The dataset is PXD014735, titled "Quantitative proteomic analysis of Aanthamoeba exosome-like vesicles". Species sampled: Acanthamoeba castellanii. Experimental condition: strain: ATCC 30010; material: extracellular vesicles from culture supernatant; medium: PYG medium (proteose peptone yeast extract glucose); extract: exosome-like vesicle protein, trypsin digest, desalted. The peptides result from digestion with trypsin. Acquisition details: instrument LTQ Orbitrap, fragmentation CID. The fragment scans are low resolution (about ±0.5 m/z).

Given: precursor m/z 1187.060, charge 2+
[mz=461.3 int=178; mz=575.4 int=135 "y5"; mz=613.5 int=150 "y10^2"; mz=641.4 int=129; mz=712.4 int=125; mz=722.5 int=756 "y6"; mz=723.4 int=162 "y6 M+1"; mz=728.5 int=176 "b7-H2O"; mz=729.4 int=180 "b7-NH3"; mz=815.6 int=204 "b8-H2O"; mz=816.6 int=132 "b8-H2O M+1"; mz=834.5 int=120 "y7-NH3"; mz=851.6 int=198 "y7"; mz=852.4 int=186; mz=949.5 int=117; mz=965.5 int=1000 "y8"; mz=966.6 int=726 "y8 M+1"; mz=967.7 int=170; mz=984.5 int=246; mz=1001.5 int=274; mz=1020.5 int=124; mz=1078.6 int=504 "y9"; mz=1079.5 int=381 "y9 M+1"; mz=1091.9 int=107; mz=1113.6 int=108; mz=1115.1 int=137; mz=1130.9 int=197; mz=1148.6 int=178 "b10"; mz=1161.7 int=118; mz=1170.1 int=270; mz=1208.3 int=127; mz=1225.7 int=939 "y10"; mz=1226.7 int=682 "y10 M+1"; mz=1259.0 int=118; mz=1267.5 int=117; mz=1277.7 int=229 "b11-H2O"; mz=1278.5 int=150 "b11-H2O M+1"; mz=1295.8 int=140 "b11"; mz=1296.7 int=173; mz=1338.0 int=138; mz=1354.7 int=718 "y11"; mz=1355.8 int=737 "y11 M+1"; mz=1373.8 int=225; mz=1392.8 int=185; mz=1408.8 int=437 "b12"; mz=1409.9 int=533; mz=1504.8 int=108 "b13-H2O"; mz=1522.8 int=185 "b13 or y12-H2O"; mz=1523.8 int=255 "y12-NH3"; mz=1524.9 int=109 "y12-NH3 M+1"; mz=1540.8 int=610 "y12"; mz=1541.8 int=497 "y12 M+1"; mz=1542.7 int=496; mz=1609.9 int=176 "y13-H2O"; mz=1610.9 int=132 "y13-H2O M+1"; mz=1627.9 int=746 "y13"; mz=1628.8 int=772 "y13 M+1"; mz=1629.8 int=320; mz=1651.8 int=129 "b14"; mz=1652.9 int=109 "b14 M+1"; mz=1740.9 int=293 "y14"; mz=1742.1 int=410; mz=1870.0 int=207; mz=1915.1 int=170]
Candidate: ATNAFQLSWEFLNEFDDVAR (prob. 0.99)
Modifications: none; Chemical formula: C108H153N27O34; Theoretical neutral mass: 2372.1073 Da; Matched intensity: 70%; Bond coverage: 10 of 19; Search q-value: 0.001; Source protein: Inosineuridine preferring nucleoside hydrolase family protein (ACA1_101060, L8GG65); Location: 226-245; Termini: one end was not made by the enzyme